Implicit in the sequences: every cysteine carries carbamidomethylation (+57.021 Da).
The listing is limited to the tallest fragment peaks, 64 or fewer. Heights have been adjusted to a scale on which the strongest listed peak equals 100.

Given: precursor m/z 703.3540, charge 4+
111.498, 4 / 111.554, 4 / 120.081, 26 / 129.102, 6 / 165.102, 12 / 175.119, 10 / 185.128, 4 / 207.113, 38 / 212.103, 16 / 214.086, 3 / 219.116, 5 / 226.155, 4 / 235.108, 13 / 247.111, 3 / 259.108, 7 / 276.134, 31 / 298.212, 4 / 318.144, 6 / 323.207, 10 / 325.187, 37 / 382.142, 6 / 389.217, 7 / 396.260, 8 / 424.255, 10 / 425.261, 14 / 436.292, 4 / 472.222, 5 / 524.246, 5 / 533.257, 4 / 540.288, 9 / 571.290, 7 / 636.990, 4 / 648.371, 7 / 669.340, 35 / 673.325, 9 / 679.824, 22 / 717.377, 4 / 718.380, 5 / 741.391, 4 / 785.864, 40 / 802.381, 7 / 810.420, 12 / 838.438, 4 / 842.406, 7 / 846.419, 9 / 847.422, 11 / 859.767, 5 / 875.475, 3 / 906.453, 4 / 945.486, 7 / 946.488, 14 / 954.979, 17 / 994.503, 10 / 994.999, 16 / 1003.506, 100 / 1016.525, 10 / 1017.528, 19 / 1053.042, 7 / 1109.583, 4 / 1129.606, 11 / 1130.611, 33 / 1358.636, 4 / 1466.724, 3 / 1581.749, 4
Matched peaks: 120.081 imm F; 175.119 y(1); 207.113 a(2); 212.103 internal PN; 226.155 internal PK; 235.108 b(2); 318.144 b(3)-64; 323.207 internal PPK; 325.187 internal PNL; 382.142 b(3); 424.255 internal PNLV; 425.261 y(3); 436.292 internal PPKI; 472.222 internal M(+15.99)PNL; 524.246 y(13)^3; 540.288 y(4); 636.990 y(16)^3; 648.371 internal PPKIPD; 669.340 y(17)^3; 679.824 y(11)^2; 741.391 b(7)-64; 785.864 y(13)^2; 802.381 y(6); 810.420 y(21)^3; 838.438 b(8)-64; 842.406 y(14)^2; 906.453 y(15)^2; 954.979 y(16)^2; 994.503 y(17)-18^2; 994.999 y(17)-17^2; 1003.506 y(17)^2; 1053.042 y(18)^2; 1109.583 y(19)^2; 1358.636 y(11)
Possible identities:
1. SFM(+15.99)PNLVPPKIPDGERVDFDDIHR (confidence 99%)
Molecular formula: C125H192N34O38S | Theoretical neutral mass: 2809.3857 Da | Error: +0.4 ppm | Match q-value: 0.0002 | Residues whose order the peaks leave open: S1-F2, P4-N5, P12-D13, G14-D18, F19-D20, I22-H23

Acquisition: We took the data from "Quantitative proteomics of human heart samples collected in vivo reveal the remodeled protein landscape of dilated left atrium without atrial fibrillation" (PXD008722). Taxon: Homo sapiens. Experimental condition: material: right atrium biopsy; clinical group: mitral valve regurgitation; fraction: 8. The digesting enzyme was trypsin. Instrument: Q Exactive; fragmentation: HCD.